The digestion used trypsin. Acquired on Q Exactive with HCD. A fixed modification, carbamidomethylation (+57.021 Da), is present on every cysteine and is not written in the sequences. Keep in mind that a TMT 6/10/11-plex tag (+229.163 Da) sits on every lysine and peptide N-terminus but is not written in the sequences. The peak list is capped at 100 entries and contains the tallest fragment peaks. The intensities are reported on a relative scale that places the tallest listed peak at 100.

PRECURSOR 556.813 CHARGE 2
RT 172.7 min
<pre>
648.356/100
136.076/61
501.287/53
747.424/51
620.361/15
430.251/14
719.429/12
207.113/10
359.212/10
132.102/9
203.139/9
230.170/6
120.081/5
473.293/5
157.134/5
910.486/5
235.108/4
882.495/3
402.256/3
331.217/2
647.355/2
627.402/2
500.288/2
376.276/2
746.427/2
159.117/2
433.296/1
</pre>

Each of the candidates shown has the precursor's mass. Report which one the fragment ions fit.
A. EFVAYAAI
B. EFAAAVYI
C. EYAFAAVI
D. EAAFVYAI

D; EAAFVYAI. Series b and y, matched ions: 4 for A, 3 for B, 2 for C and 8 for D.

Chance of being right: 99%
Peak assignments: 648.356 -> b4 | 136.076 -> imm(Y) | 501.287 -> b3 | 747.424 -> b5 | 620.361 -> a4 | 430.251 -> b2 | 719.429 -> a5 | 207.113 -> int YA-CO | 359.212 -> b1 | 132.102 -> y1 | 203.139 -> y2 | 230.170 -> cleaved tag | 120.081 -> imm(F) | 473.293 -> a3 | 910.486 -> b6 | 235.108 -> int YA | 882.495 -> a6 | 402.256 -> a2 | 331.217 -> a1